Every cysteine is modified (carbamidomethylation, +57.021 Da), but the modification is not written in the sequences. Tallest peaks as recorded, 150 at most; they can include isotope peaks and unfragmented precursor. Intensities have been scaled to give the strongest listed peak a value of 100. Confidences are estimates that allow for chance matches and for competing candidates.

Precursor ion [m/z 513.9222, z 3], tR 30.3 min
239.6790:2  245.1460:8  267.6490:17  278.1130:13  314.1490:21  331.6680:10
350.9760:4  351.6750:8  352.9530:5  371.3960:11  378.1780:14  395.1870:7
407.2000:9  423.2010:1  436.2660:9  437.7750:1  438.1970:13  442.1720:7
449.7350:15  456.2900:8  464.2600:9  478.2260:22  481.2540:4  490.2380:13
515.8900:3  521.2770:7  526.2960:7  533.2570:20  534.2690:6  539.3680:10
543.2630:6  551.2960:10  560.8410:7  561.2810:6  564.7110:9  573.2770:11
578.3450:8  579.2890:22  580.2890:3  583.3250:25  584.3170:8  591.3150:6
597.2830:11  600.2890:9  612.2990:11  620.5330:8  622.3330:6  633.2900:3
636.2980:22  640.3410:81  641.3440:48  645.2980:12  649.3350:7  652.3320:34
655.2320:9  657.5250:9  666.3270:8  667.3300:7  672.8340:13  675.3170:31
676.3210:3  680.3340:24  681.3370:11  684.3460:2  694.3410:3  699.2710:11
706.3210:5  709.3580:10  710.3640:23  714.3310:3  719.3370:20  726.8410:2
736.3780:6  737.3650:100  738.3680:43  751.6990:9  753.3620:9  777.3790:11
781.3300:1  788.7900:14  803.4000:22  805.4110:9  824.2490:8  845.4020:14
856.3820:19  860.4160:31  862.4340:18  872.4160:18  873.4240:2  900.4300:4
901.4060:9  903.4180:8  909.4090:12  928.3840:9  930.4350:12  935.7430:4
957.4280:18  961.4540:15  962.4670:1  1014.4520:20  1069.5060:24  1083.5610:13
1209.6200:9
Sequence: SRYATTGYGGLVHGT (confidence 99%)
Modifications: none | Share of listed intensity explained: 43% | Termini: one end was not made by the enzyme | Stretches of unproven order: S1-Y3, A4-T5, L11-V12, H13-T15
Identified fragments:
ion	m/z
b7	737.3650
y7	640.3410
y7 isotope	641.3440
b7 isotope	738.3680
y9	860.4160
y6	583.3250
b6	680.3340
b5	579.2890
y8	803.4000
y3	314.1490
b10	1014.4520
b7-H2O	719.3370
b9	957.4280
y10	961.4540
internal-GYG	278.1130
b6 isotope	681.3370
a5	551.2960
a7	709.3580
b6-H2O++	331.6680
b3	407.2000
y5	526.2960
b5-H2O	561.2810
y7-H2O	622.3330
b8	900.4300
b5 isotope	580.2890

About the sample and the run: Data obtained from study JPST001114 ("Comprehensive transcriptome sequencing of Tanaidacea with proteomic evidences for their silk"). Species: Zeuxo ezoensis. The sample was digested using trypsin. Instrument for these spectra: timsTOF Pro.